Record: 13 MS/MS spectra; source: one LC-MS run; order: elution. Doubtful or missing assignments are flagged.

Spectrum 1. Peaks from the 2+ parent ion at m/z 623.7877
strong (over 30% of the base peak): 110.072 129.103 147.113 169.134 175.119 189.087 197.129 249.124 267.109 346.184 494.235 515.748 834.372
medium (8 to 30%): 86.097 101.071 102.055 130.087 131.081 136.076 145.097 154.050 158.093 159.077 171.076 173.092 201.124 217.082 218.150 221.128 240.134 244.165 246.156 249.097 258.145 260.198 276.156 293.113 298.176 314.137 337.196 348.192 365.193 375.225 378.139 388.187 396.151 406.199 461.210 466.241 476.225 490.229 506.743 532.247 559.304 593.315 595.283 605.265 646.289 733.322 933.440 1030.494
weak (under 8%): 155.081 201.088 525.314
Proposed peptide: SEPVTSNADGNR
Certainty: 0.99
Bonds covered: 9 of 11 | Protein: C2H2-type domain-containing protein (CELE_Y6B3B.9, Q9U1T1) | Protein positions: 420-431 | Taxon: Caenorhabditis elegans
Labelled peaks: imm(E) = 102.055, y1-NH3 = 158.093, y1 = 175.119, a2 = 189.087, b2 = 217.082, PVT internal = 298.176, b3 = 314.137, y3 = 346.184, y4 = 461.210, y10-H2O^2 = 506.743, y10^2 = 515.748, y5 = 532.247, y6 = 646.289, y7 = 733.322, y8 = 834.372, y9 = 933.440, y10 = 1030.494

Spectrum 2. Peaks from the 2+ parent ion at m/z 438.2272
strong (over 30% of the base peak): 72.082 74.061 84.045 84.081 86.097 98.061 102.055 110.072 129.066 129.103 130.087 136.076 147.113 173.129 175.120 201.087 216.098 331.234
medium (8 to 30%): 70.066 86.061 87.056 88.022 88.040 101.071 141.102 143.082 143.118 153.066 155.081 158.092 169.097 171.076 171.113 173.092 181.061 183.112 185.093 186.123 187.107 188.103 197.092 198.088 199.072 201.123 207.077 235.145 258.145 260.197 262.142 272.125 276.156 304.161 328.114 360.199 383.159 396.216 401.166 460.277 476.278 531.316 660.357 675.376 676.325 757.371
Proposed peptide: TNEAEAIK
Certainty: 0.99
Bonds covered: 6 of 7 | Protein: Ubiquitin-conjugating enzyme E2 13 (ubc-13, Q95XX0) | Protein positions: 132-139 | Taxon: Caenorhabditis elegans
Labelled peaks: a1 = 74.061, imm(E-H2O) = 84.045, imm(K-NH3) = 84.081, imm(L/I) = 86.097, imm(N) = 87.056, imm(E) = 102.055, y1-H2O = 129.103, y1-NH3 = 130.087, y1 = 147.113, a2 = 188.103, b2-H2O = 198.088, b2-NH3 = 199.072, b2 = 216.098, y2 = 260.197, AEA internal = 272.125, b3-NH3 = 328.114, y3 = 331.234, EAEA internal = 401.166, y4 = 460.277, y5 = 531.316, y6 = 660.357, y7-NH3 = 757.371

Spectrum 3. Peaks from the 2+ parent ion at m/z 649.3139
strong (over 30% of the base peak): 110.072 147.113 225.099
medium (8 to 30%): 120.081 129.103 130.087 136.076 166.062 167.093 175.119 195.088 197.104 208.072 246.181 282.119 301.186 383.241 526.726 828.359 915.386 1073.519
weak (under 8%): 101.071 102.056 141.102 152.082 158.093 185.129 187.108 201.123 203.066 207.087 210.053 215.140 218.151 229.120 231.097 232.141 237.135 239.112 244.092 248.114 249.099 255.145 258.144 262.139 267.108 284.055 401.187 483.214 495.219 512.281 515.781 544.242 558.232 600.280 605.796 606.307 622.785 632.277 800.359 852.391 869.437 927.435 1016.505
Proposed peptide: SHGFEVEEHVK
Certainty: 0.99
Bonds covered: 9 of 10 | Protein: Probable manganese-transporting ATPase catp-8 (catp-8, P90747) | Protein positions: 155-165 | Taxon: Caenorhabditis elegans
Labelled peaks: imm(E) = 102.056, imm(H) = 110.072, imm(F) = 120.081, y1-H2O = 129.103, y1-NH3 = 130.087, y1 = 147.113, HG-CO internal = 167.093, HG internal = 195.088, a2 = 197.104, EV-CO internal = 201.123, b2-H2O = 207.087, b2 = 225.099, EV internal = 229.120, HV internal = 237.135, EH-CO internal = 239.112, y2 = 246.181, EH-H2O internal = 249.099, EH internal = 267.108, b3 = 282.119, y3 = 383.241, VEEH internal = 495.219, y4 = 512.281, b9^2 = 526.726, b5 = 558.232, y10^2 = 605.796, y7 = 869.437, b8 = 915.386, y8 = 1016.505, y9 = 1073.519

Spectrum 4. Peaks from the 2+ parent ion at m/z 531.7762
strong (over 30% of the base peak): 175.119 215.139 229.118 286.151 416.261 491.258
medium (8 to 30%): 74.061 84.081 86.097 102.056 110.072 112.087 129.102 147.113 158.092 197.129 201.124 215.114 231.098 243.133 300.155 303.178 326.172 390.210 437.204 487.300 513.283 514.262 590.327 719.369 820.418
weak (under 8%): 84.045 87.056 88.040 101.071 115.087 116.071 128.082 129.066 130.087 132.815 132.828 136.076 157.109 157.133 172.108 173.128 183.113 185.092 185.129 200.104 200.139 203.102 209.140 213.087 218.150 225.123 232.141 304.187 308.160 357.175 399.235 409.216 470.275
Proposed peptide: ELTEVTGGTR
Certainty: 0.99
Bonds covered: 6 of 9
Labelled peaks: imm(T) = 74.061, imm(E-H2O) = 84.045, imm(L/I) = 86.097, a1 = 102.056, imm(R-NH3) = 112.087, y1-H2O = 157.109, y1-NH3 = 158.092, y1 = 175.119, a2 = 215.139, b2-H2O = 225.123, b2 = 243.133, b3-H2O = 326.172, y4 = 390.210, y5 = 491.258, y6 = 590.327, y7 = 719.369, y8 = 820.418

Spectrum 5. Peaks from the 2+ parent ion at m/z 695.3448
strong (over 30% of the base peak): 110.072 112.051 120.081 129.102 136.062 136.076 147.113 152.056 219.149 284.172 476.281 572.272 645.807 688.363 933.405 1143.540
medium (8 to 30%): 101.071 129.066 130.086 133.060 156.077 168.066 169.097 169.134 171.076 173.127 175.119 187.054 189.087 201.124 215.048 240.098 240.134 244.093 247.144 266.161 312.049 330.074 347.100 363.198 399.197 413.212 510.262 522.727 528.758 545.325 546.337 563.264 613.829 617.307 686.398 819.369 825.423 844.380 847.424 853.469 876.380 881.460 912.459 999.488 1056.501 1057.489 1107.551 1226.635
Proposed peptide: VFSGSSHPDLSTR
Certainty: 0.99
Bonds covered: 10 of 12 | Protein: ribose-phosphate diphosphokinase (prps-1, Q6AHR3) | Protein positions: 133-145 | Taxon: Caenorhabditis elegans
Labelled peaks: imm(H) = 110.072, imm(F) = 120.081, y1 = 175.119, a2 = 219.149, b2 = 247.144, y3 = 363.198, y7^2 = 413.212, y4 = 476.281, y10^2 = 528.758, y11-H2O^2 = 563.264, y11^2 = 572.272, y12^2 = 645.807, y6 = 688.363, y7 = 825.423, y8 = 912.459, y9 = 999.488, y10 = 1056.501, y11 = 1143.540

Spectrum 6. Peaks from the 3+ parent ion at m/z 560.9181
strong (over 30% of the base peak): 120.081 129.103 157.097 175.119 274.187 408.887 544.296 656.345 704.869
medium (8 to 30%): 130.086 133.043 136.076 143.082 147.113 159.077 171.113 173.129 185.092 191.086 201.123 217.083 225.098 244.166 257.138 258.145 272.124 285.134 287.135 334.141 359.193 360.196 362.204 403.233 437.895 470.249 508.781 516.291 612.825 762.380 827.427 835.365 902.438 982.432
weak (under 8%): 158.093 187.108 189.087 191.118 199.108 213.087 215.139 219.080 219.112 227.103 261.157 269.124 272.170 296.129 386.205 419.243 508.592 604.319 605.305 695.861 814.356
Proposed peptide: SPETVAFAC(+57.02)EAM(+15.99)HSK
Certainty: 0.60
Labelled peaks: imm(F) = 120.081, y1-H2O = 129.103, y1-NH3 = 130.086, imm(C(cam)) = 133.043, y1 = 147.113, a2 = 157.097, b2 = 185.092, b3-H2O = 296.129, y7-CH4SO = 814.356

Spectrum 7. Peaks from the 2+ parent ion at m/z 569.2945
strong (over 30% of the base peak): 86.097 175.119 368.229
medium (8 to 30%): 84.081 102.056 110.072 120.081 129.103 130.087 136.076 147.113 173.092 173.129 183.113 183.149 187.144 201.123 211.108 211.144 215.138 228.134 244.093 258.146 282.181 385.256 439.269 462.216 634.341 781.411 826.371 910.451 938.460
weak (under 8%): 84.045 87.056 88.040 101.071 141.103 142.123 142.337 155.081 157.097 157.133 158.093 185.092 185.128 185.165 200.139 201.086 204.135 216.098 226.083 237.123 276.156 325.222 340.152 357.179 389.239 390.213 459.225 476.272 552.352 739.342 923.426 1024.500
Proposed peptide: LNEFGTSLEK
Certainty: 0.99
Bonds covered: 8 of 9 | Protein: Cleft lip and palate transmembrane protein 1 homolog (CELE_R166.2, Q22003) | Protein positions: 570-579 | Taxon: Caenorhabditis elegans
Labelled peaks: imm(E-H2O) = 84.045, imm(K-NH3) = 84.081, imm(L/I) = 86.097, imm(N) = 87.056, imm(E) = 102.056, imm(F) = 120.081, y1-H2O = 129.103, y1-NH3 = 130.087, y1 = 147.113, a2 = 200.139, b2-NH3 = 211.108, b2 = 228.134, y2-H2O = 258.146, y2 = 276.156, b3-NH3 = 340.152, b3 = 357.179, y3 = 389.239, y4 = 476.272, y6 = 634.341, y7 = 781.411, y8 = 910.451, y9 = 1024.500

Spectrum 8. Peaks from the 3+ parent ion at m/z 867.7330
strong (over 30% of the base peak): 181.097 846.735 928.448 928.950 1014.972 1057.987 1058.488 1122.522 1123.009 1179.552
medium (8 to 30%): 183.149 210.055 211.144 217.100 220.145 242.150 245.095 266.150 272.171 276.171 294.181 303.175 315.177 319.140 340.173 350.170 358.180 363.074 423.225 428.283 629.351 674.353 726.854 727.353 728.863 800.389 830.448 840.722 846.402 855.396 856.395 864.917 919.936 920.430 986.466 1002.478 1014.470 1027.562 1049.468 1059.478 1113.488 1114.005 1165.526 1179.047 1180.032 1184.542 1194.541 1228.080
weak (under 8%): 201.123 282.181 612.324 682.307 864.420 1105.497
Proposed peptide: M(+15.99)PIESGDQQFGNVYFQDNSRPR
Certainty: 0.90
Bonds covered: 10 of 21 | Protein: CX domain-containing protein (CELE_H06I04.6, C7GIK1) | Protein positions: 224-245 | Taxon: Caenorhabditis elegans
Labelled peaks: b2-CH4SO = 181.097, a2 = 217.100, b2 = 245.095, y2 = 272.171, b3-CH4SO = 294.181, y5^2 = 315.177, FGN internal = 319.140, b3-H2O = 340.173, b3 = 358.180, b4-CH4SO = 423.225, y5-NH3 = 612.324, y5 = 629.351, b7-CH4SO = 682.307, y12^2 = 726.854, y6-NH3 = 727.353, y13^2 = 800.389, precursor-CH4SO^3 = 846.402, precursor-CH4SO^3+i = 846.735, y7-NH3 = 855.396, y14^2 = 864.420, y14^2+i = 864.917, y15-NH3^2 = 919.936, y15-NH3^2+i = 920.430, y15^2 = 928.448, y15^2+i = 928.950, y8-NH3 = 1002.478, y17^2 = 1014.470, y17^2+i = 1014.972, y18-NH3^2 = 1049.468, y18^2 = 1057.987, y18^2+i = 1058.488, y19-H2O^2 = 1113.488, y19-NH3^2 = 1114.005, y19^2 = 1122.522, b20^2 = 1165.526, y20^2 = 1179.047

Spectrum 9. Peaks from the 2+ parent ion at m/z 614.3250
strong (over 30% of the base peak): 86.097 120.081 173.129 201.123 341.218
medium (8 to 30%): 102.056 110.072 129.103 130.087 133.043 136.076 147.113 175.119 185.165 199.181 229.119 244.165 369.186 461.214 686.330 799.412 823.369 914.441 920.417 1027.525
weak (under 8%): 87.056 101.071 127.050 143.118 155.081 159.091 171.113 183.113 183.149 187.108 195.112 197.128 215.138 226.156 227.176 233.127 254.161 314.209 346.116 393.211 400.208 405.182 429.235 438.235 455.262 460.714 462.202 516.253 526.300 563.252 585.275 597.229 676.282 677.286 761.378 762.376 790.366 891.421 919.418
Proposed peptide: SLLDIC(+57.02)ANPPK
Certainty: 0.99
Bonds covered: 9 of 10 | Protein: Uncharacterized protein Y92H12BR.3 (Y92H12BR.3, Q9BPN8) | Protein positions: 22-32 | Taxon: Caenorhabditis elegans
Labelled peaks: imm(L/I) = 86.097, imm(N) = 87.056, y1-H2O = 129.103, y1-NH3 = 130.087, imm(C(cam)) = 133.043, y1 = 147.113, a2 = 173.129, b2-H2O = 183.113, PP internal = 195.112, LL-CO internal = 199.181, b2 = 201.123, y2-H2O = 226.156, LL internal = 227.176, LD internal = 229.119, y2 = 244.165, b3 = 314.209, y3 = 341.218, C(+57.02)AN internal = 346.116, y7^2 = 400.208, b4 = 429.235, y4-NH3 = 438.235, y4 = 455.262, y5 = 526.300, y6 = 686.330, y7 = 799.412, y8 = 914.441, y9 = 1027.525

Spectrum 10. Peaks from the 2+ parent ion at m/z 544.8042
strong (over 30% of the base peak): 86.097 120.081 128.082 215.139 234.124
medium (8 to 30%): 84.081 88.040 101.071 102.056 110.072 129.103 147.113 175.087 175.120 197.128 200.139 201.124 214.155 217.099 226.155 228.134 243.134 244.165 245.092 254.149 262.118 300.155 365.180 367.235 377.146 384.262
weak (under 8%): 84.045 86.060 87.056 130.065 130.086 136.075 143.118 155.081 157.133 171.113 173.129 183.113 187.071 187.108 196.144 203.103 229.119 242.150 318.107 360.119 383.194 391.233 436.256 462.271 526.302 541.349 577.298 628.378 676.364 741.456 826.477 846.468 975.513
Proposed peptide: LEGLVDAFPK
Certainty: 0.99
Bonds covered: 9 of 9 | Protein: Probable coatomer subunit delta (copd-1, Q09236) | Protein positions: 30-39 | Taxon: Caenorhabditis elegans
Labelled peaks: imm(E-H2O) = 84.045, imm(K-NH3) = 84.081, imm(L/I) = 86.097, imm(D) = 88.040, imm(E) = 102.056, imm(F) = 120.081, y1-H2O = 129.103, y1-NH3 = 130.086, y1 = 147.113, a2 = 215.139, y2-H2O = 226.155, b2 = 243.134, y2 = 244.165, b3 = 300.155, y3 = 391.233, y4 = 462.271, y5 = 577.298, y6 = 676.364, y8 = 846.468, y9 = 975.513

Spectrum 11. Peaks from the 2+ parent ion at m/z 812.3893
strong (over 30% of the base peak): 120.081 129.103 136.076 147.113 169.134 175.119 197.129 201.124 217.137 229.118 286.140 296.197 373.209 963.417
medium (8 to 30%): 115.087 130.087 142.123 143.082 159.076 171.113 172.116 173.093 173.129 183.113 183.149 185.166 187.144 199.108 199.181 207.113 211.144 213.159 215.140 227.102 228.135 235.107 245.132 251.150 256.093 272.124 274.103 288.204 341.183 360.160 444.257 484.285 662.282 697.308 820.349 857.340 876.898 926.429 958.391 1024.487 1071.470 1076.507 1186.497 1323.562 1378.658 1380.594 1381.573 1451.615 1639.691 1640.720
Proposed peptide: YAEALIGEQDMDLR
Certainty: 0.90
Bonds covered: 5 of 13 | Protein: Proteasome component Ecm29 N-terminal domain-containing protein (ecps-1, Q18983) | Protein positions: 493-506 | Taxon: Caenorhabditis elegans
Labelled peaks: imm(Y) = 136.076, y1 = 175.119, a2 = 207.113, b2 = 235.107, y2 = 288.204, y8 = 963.417, y9 = 1076.507

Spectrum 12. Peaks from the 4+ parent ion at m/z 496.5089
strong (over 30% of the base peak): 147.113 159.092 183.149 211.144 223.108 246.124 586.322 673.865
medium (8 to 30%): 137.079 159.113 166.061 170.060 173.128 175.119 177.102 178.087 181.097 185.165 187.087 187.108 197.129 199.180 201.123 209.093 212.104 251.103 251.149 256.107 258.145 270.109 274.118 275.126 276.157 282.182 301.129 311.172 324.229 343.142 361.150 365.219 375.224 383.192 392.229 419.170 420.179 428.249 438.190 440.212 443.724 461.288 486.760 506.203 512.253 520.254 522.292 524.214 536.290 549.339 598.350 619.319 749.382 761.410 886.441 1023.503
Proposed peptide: YSWSIPLIHHYPNVEK
Certainty: 0.99
Bonds covered: 10 of 15 | Protein: Probable glycerol-3-phosphate acyltransferase, mitochondrial (acl-6, Q22949) | Protein positions: 66-81 | Taxon: Caenorhabditis elegans
Labelled peaks: y1 = 147.113, imm(W) = 159.092, SI-CO internal = 173.128, IP-CO internal = 183.149, SI internal = 201.123, IP internal = 211.144, PN internal = 212.104, a2 = 223.108, SW-CO internal = 246.124, b2 = 251.103, IH internal = 251.149, SW-H2O internal = 256.107, y2-H2O = 258.145, SW internal = 274.118, HH internal = 275.126, y2 = 276.157, HY internal = 301.129, PNV internal = 311.172, IPL internal = 324.229, SWS-H2O internal = 343.142, SWS internal = 361.150, y3 = 375.224, b3-H2O = 419.170, HHY internal = 438.190, PNVE internal = 440.212, y7^2 = 443.724, PLIH internal = 461.288, b4-H2O = 506.203, y8^2 = 512.253, b4 = 524.214, y5 = 586.322, PLIHH internal = 598.350, y11^2 = 673.865, y6 = 749.382, PLIHHY internal = 761.410, y7 = 886.441, y8 = 1023.503

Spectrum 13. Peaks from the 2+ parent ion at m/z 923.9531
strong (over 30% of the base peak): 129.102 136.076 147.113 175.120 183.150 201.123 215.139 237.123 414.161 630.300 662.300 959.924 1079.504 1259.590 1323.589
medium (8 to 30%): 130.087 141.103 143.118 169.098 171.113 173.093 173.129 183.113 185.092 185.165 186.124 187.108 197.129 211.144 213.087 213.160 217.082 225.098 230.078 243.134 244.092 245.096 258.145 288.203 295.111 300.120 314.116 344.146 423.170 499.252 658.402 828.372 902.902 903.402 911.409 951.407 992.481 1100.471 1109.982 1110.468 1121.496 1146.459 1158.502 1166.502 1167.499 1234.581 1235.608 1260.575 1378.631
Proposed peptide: ELAPLPM(+15.99)SDMTVEELR
Certainty: 0.90
Bonds covered: 6 of 15 | Protein: Protein vem-1 (vem-1, Q7YZW5) | Protein positions: 41-56 | Taxon: Caenorhabditis elegans
Labelled peaks: y1 = 175.120, a2 = 215.139, b2 = 243.134, y2 = 288.203, y11-CH4SO^2 = 630.300, y11^2 = 662.300, y8 = 992.481, y9 = 1079.504, y11-CH4SO = 1259.590, y11 = 1323.589

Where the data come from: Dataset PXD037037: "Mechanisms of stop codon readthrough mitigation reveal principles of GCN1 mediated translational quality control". The study's record names Caenorhabditis elegans and Homo sapiens. The protease used was trypsin. Acquisition: HCD on Q Exactive HF.